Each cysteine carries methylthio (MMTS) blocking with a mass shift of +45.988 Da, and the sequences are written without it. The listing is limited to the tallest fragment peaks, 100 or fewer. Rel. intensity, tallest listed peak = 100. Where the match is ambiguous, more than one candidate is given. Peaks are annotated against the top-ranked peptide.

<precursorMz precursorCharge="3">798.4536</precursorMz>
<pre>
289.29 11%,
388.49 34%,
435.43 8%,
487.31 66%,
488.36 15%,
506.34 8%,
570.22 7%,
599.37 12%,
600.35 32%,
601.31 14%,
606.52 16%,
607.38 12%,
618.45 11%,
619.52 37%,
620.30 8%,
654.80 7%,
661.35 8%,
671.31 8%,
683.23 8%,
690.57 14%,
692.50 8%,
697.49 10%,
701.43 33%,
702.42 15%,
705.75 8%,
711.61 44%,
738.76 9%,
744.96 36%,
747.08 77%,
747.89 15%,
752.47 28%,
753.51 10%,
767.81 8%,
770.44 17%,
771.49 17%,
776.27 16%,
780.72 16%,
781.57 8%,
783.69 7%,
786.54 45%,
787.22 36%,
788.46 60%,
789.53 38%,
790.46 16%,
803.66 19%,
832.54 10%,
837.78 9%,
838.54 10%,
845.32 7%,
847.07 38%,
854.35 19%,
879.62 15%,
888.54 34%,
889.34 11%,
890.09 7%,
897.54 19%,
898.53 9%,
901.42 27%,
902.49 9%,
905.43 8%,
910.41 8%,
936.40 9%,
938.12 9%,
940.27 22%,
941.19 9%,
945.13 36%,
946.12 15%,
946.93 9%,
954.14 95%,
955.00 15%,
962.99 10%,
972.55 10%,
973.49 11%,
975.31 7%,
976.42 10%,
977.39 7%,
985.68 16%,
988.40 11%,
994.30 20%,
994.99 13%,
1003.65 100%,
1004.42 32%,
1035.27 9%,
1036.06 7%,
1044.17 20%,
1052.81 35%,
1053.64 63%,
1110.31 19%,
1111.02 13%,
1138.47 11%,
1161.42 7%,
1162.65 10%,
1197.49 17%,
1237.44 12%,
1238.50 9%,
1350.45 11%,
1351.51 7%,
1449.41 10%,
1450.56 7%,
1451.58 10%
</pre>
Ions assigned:
y2: 289.29
y4: 487.31
y4 M+1: 488.36
y5: 600.35
y5 M+1: 601.31
b11++: 618.45
b6: 692.50
y6: 701.43
y6 M+1: 702.42
b13++: 711.61
b14++: 747.08
y7-H2O: 770.44
y7: 788.46
y7 M+1: 789.53
b15++: 803.66
b16++: 847.07
b17-H2O++: 888.54
b17++: 897.54
y8: 901.42
y8 M+1: 902.49
b18-H2O++: 945.13
b18++: 954.14
y9: 972.55
b19++: 1003.65
b20-H2O++: 1044.17
b21++ or y21-H2O++: 1110.31
Interpretation: RPLVIIAEDIDGEALSTLVVNR
Reliability: confident, 99%
Also possible: none
Molecular formula: C105H181N29O34; Theoretical neutral mass: 2392.3326 Da; Precursor error: +2.7 ppm; Backbone bonds with an ion: 10 of 21; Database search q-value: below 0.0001; Precursor neutral mass: 2392.339 Da; Order not fixed by the main ion series: R1-I6, A7-D11, G12-E13, N21-R22

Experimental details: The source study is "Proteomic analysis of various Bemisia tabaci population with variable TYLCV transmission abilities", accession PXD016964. The sample was obtained from Bemisia tabaci. Experimental condition: material: whole adult insects; medium: cotton seedlings. Proteins were subjected to digestion with trypsin. Acquisition was done on LTQ Orbitrap Velos. MS2 resolution: low (0.5 m/z tolerance).